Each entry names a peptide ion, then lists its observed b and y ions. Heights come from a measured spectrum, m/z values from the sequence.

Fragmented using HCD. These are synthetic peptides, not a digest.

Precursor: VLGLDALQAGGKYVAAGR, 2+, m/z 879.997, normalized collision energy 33
1. mz 175.1190 intensity 14 y(1)
2. mz 213.1598 intensity 27 b(2)
3. mz 232.1404 intensity 10 y(2)
4. mz 270.1812 intensity 51 b(3)
5. mz 303.1775 intensity 11 y(3)
6. mz 374.2146 intensity 23 y(4)
7. mz 383.2653 intensity 3 b(4)
8. mz 473.2831 intensity 15 y(5)
9. mz 475.2643 intensity 3 y(10)^2+
10. mz 498.2922 intensity 9 b(5)
11. mz 539.2936 intensity 6 y(11)^2+
12. mz 569.3293 intensity 18 b(6)
13. mz 595.8356 intensity 8 y(12)^2+
14. mz 631.3542 intensity 16 y(13)^2+
15. mz 636.3464 intensity 22 y(6)
16. mz 682.4134 intensity 5 b(7)
17. mz 688.8677 intensity 8 y(14)^2+
18. mz 745.4097 intensity 5 y(15)^2+
19. mz 764.4301 intensity 8 b(16)^2+
20. mz 764.4413 intensity 8 y(7)
21. mz 773.9205 intensity 17 y(16)^2+
22. mz 810.4720 intensity 3 b(8)
23. mz 821.4628 intensity 18 y(8)
24. mz 830.4625 intensity 9 y(17)^2+
25. mz 878.4843 intensity 83 y(9)
26. mz 881.5091 intensity 2 b(9)
27. mz 949.5214 intensity 100 y(10)
28. mz 1077.5800 intensity 93 y(11)
29. mz 1190.6641 intensity 42 y(12)
30. mz 1261.7012 intensity 27 y(13)
31. mz 1286.7103 intensity 3 b(13)
32. mz 1376.7281 intensity 32 y(14)
33. mz 1385.7787 intensity 2 b(14)
34. mz 1489.8121 intensity 2 y(15)
35. mz 1546.8336 intensity 14 y(16)

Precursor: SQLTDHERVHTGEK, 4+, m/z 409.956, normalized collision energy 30
1. mz 147.1128 intensity 92 y(1)
2. mz 216.0979 intensity 58 b(2)
3. mz 276.1554 intensity 12 y(2)
4. mz 276.1559 intensity 12 y(7)^3+
5. mz 286.1454 intensity 7 y(5)^2+
6. mz 329.1819 intensity 7 b(3)
7. mz 333.1768 intensity 23 y(3)
8. mz 364.8564 intensity 41 y(9)^3+
9. mz 403.1987 intensity 15 y(10)^3+
10. mz 413.7301 intensity 10 y(7)^2+
11. mz 434.2245 intensity 33 y(4)
12. mz 436.8812 intensity 59 y(11)^3+
13. mz 474.5759 intensity 66 y(12)^3+
14. mz 478.2514 intensity 29 y(8)^2+
15. mz 517.2621 intensity 10 y(13)^3+
16. mz 546.7809 intensity 87 y(9)^2+
17. mz 571.2834 intensity 14 y(5)
18. mz 602.2969 intensity 5 b(10)^2+
19. mz 604.2944 intensity 69 y(10)^2+
20. mz 654.8182 intensity 100 y(11)^2+
21. mz 681.3315 intensity 8 b(12)^2+
22. mz 711.3602 intensity 5 y(12)^2+
23. mz 826.4530 intensity 5 y(7)

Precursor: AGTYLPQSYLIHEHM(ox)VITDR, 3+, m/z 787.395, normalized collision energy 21
1. mz 175.1190 intensity 1 y(1)
2. mz 230.1135 intensity 2 b(3)
3. mz 393.1768 intensity 5 b(4)
4. mz 506.2609 intensity 14 b(5)
5. mz 577.2746 intensity 2 y(9)^2+
6. mz 815.4063 intensity 2 y(13)^2+
7. mz 879.4356 intensity 2 y(14)^2+
8. mz 927.9620 intensity 100 y(15)^2+
9. mz 981.4677 intensity 1 b(9)
10. mz 984.5040 intensity 13 y(16)^2+
11. mz 1066.0356 intensity 6 y(17)^2+

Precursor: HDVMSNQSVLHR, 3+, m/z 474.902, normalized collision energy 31
1. mz 156.5926 intensity 4 y(2)^2+
2. mz 175.1190 intensity 42 y(1)
3. mz 213.1346 intensity 8 y(3)^2+
4. mz 242.1047 intensity 1 b(4)^2+
5. mz 253.0931 intensity 39 b(2)
6. mz 262.6688 intensity 3 y(4)^2+
7. mz 285.6207 intensity 4 b(5)^2+
8. mz 306.1848 intensity 6 y(5)^2+
9. mz 312.1779 intensity 41 y(2)
10. mz 342.6421 intensity 13 b(6)^2+
11. mz 352.1616 intensity 60 b(3)
12. mz 370.2141 intensity 1 y(6)^2+
13. mz 406.6714 intensity 7 b(7)^2+
14. mz 425.2619 intensity 100 y(3)
15. mz 450.1874 intensity 3 b(8)^2+
16. mz 470.7516 intensity 3 y(8)^2+
17. mz 483.2020 intensity 68 b(4)
18. mz 524.3303 intensity 72 y(4)
19. mz 536.2719 intensity 1 y(9)^2+
20. mz 570.2341 intensity 26 b(5)
21. mz 611.3624 intensity 100 y(5)
22. mz 643.3195 intensity 1 y(11)^2+
23. mz 684.2770 intensity 24 b(6)
24. mz 739.4210 intensity 18 y(6)
25. mz 812.3356 intensity 8 b(7)
26. mz 853.4639 intensity 3 y(7)
27. mz 899.3676 intensity 7 b(8)
28. mz 940.4959 intensity 7 y(8)
29. mz 998.4360 intensity 1 b(9)
30. mz 1071.5364 intensity 1 y(9)

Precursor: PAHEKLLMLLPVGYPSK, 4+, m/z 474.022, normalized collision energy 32
1. mz 147.1128 intensity 11 y(1)
2. mz 166.1024 intensity 2 y(3)^2+
3. mz 169.0972 intensity 3 b(2)
4. mz 234.1448 intensity 16 y(2)
5. mz 247.6341 intensity 1 y(4)^2+
6. mz 306.1561 intensity 5 b(3)
7. mz 307.5056 intensity 1 b(8)^3+
8. mz 331.1976 intensity 100 y(3)
9. mz 338.6925 intensity 2 b(6)^2+
10. mz 374.2054 intensity 39 y(7)^2+
11. mz 395.2345 intensity 9 b(7)^2+
12. mz 430.7475 intensity 1 y(8)^2+
13. mz 435.1987 intensity 7 b(4)
14. mz 448.2687 intensity 1 b(12)^3+
15. mz 460.7548 intensity 25 b(8)^2+
16. mz 494.2609 intensity 7 y(4)
17. mz 517.2968 intensity 46 b(9)^2+
18. mz 551.2824 intensity 61 y(5)
19. mz 563.2936 intensity 5 b(5)
20. mz 573.8388 intensity 18 b(10)^2+
21. mz 622.3652 intensity 1 b(11)^2+
22. mz 650.3508 intensity 24 y(6)
23. mz 676.3777 intensity 12 b(6)
24. mz 700.4102 intensity 1 b(13)^2+
25. mz 747.4036 intensity 38 y(7)
26. mz 789.4617 intensity 16 b(7)
27. mz 920.5023 intensity 10 b(8)
28. mz 1033.5863 intensity 8 b(9)
29. mz 1146.6704 intensity 1 b(10)

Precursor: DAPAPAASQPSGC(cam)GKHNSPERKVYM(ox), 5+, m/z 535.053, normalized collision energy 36
1. mz 166.0532 intensity 29 y(1)
2. mz 187.0713 intensity 27 b(2)
3. mz 284.1241 intensity 8 b(3)
4. mz 329.1166 intensity 7 y(2)
5. mz 355.1612 intensity 10 b(4)
6. mz 426.2083 intensity 4 y(10)^3+
7. mz 452.2140 intensity 4 b(5)
8. mz 469.7419 intensity 4 y(7)^2+
9. mz 487.9138 intensity 1 y(12)^3+
10. mz 513.2579 intensity 4 y(8)^2+
11. mz 523.2511 intensity 10 b(6)
12. mz 541.2573 intensity 1 y(13)^3+
13. mz 556.2800 intensity 2 y(4)
14. mz 560.2645 intensity 8 y(14)^3+
15. mz 570.2793 intensity 5 y(9)^2+
16. mz 589.2751 intensity 22 y(15)^3+
17. mz 594.2882 intensity 11 b(7)
18. mz 621.6260 intensity 100 y(16)^3+
19. mz 638.8088 intensity 9 y(10)^2+
20. mz 664.3123 intensity 4 y(17)^3+
21. mz 693.3229 intensity 2 y(18)^3+
22. mz 702.8563 intensity 2 y(11)^2+
23. mz 712.3810 intensity 2 y(5)
24. mz 731.3670 intensity 5 y(12)^2+
25. mz 740.6810 intensity 3 y(20)^3+
26. mz 773.0319 intensity 4 y(21)^3+
27. mz 811.3823 intensity 2 y(13)^2+
28. mz 839.8931 intensity 10 y(14)^2+
29. mz 883.4091 intensity 13 y(15)^2+
30. mz 931.9354 intensity 12 y(16)^2+
31. mz 938.4764 intensity 5 y(7)
32. mz 1025.5084 intensity 2 y(8)

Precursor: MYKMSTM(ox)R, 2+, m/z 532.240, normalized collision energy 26
1. mz 175.1190 intensity 9 y(1)
2. mz 295.1111 intensity 22 b(2)
3. mz 385.1884 intensity 94 y(6)^2+
4. mz 423.2020 intensity 17 y(3)
5. mz 423.2061 intensity 17 b(3)
6. mz 466.7201 intensity 43 y(7)^2+
7. mz 510.2341 intensity 51 y(4)
8. mz 554.2465 intensity 22 b(4)
9. mz 641.2745 intensity 100 y(5)
10. mz 641.2786 intensity 100 b(5)
11. mz 769.3695 intensity 71 y(6)
12. mz 932.4329 intensity 18 y(7)

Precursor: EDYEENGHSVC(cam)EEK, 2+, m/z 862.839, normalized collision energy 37
1. mz 147.1128 intensity 50 y(1)
2. mz 245.0768 intensity 100 b(2)
3. mz 276.1554 intensity 45 y(2)
4. mz 405.1980 intensity 19 y(3)
5. mz 408.1401 intensity 21 b(3)
6. mz 444.6976 intensity 7 y(7)^2+
7. mz 537.1827 intensity 15 b(4)
8. mz 565.2286 intensity 80 y(4)
9. mz 659.2724 intensity 7 y(11)^2+
10. mz 664.2971 intensity 37 y(5)
11. mz 751.3291 intensity 82 y(6)
12. mz 837.2897 intensity 6 b(7)
13. mz 888.3880 intensity 37 y(7)
14. mz 945.4095 intensity 43 y(8)
15. mz 974.3486 intensity 15 b(8)
16. mz 1059.4524 intensity 40 y(9)
17. mz 1061.3806 intensity 13 b(9)
18. mz 1188.4950 intensity 29 y(10)
19. mz 1317.5376 intensity 16 y(11)

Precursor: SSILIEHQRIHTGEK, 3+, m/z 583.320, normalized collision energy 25
1. mz 147.1128 intensity 3 y(1)
2. mz 175.0713 intensity 10 b(2)
3. mz 288.1554 intensity 13 b(3)
4. mz 401.2395 intensity 9 b(4)
5. mz 420.7379 intensity 1 y(7)^2+
6. mz 434.2245 intensity 2 y(4)
7. mz 484.7672 intensity 5 y(8)^2+
8. mz 514.3235 intensity 2 b(5)
9. mz 532.7960 intensity 2 b(9)^2+
10. mz 553.2967 intensity 12 y(9)^2+
11. mz 617.8180 intensity 31 y(10)^2+
12. mz 643.3661 intensity 1 b(6)
13. mz 657.8675 intensity 2 b(11)^2+
14. mz 674.3600 intensity 70 y(11)^2+
15. mz 684.3675 intensity 1 y(6)
16. mz 730.9020 intensity 100 y(12)^2+
17. mz 780.4250 intensity 1 b(7)
18. mz 787.4441 intensity 39 y(13)^2+
19. mz 801.4233 intensity 9 b(14)^2+
20. mz 830.9601 intensity 5 y(14)^2+